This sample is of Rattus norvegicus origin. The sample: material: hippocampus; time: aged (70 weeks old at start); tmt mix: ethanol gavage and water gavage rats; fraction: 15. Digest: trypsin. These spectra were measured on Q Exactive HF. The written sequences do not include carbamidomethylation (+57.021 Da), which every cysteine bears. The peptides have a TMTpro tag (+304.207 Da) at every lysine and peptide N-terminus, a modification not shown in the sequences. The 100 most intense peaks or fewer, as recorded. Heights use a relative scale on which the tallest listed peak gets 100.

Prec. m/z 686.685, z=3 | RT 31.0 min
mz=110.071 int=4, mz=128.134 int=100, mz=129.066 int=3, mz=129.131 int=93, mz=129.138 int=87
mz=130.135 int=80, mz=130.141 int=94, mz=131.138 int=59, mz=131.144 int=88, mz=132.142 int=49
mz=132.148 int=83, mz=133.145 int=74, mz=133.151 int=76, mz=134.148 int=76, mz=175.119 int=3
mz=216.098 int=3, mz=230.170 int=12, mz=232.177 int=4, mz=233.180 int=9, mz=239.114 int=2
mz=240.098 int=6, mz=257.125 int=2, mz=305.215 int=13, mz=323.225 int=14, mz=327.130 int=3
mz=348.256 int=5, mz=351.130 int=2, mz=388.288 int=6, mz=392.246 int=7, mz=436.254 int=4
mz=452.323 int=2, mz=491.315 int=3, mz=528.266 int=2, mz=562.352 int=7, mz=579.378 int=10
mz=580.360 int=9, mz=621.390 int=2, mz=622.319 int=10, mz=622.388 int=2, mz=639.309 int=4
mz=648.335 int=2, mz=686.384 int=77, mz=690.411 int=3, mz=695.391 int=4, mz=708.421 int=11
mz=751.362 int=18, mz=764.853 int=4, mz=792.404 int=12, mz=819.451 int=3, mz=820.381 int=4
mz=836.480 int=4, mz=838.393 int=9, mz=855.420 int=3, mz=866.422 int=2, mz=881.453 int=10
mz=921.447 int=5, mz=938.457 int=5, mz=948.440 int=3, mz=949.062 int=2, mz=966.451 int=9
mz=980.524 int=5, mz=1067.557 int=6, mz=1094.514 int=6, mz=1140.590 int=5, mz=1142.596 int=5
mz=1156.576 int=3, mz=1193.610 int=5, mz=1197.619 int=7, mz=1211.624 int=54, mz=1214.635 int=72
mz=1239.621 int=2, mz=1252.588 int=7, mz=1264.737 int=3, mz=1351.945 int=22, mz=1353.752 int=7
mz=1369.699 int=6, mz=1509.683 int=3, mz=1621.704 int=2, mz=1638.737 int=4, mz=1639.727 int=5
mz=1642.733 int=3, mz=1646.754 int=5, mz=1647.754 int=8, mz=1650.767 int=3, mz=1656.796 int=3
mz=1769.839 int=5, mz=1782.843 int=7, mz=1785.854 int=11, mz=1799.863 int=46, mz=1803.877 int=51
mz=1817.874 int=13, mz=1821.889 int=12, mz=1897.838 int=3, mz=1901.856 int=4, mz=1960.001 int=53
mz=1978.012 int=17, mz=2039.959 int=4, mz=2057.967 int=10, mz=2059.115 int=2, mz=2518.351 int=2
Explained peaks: {"128.134": "tag reporter", "129.131": "tag reporter", "129.138": "tag reporter", "130.135": "tag reporter", "130.141": "tag reporter", "131.138": "tag reporter", "131.144": "tag reporter", "132.142": "tag reporter", "132.148": "tag reporter", "133.145": "tag reporter", "133.151": "tag reporter", "134.148": "tag reporter", "305.215": "tag ion", "436.254": "b1", "562.352": "y2-NH3", "579.378": "y2", "622.319": "b3", "690.411": "y3-H2O", "708.421": "y3", "751.362": "b4", "819.451": "y4-NH3", "820.381": "b5-H2O", "836.480": "y4", "838.393": "b5", "938.457": "a6", "948.440": "b6-H2O", "966.451": "b6", "1094.514": "b7"}
Best candidate: MGEESQQQQEQK [good]
Chemical formula: C72[13C]14H142N20[15N]4O31S
Matched intensity: 60%
Bonds covered: 9 of 11
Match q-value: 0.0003